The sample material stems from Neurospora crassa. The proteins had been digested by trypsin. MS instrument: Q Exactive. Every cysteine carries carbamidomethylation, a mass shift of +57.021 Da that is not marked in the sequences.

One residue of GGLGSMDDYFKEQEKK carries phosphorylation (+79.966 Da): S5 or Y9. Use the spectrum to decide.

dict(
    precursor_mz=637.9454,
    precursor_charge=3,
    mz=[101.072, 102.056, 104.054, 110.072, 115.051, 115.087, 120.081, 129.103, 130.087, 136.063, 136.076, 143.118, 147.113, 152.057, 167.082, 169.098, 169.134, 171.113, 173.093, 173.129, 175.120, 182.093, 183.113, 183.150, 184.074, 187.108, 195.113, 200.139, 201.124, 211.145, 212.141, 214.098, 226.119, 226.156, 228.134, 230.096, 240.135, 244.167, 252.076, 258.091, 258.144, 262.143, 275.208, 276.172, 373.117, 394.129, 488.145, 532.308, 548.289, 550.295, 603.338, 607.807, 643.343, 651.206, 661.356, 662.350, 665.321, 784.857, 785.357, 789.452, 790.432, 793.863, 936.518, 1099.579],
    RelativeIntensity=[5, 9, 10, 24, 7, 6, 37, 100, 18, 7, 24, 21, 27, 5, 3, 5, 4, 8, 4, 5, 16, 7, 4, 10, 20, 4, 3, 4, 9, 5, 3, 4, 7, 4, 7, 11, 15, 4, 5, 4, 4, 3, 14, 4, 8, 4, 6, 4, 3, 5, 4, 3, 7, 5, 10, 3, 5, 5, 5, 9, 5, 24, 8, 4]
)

With the modification on S5 there is a fit to y8 2+ at 550.295, y10 2+ at 665.321 and y8 at 1099.579; with it on Y9 there is not. GGLGS[Phospho]MDDYFKEQEKK, with S5 as the site.

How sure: 99%
Peak labels: 129.103 is y1-H2O, 120.081 is F immonium, 147.113 is y1, 136.076 is Y immonium, 793.863 is y13-H3PO4 2+, 130.087 is y1-NH3, 275.208 is y2, 104.054 is M immonium, 661.356 is y5, 102.056 is E immonium, 789.452 is y6, 936.518 is y7, 228.134 is b3, 115.051 is b2, 643.343 is y5-H2O, 665.321 is y10 2+, 550.295 is y8 2+, 101.072 is Q immonium, 258.144 is y4-NH3 2+, 532.308 is y4, 200.139 is a3, 1099.579 is y8, 607.807 is y9 2+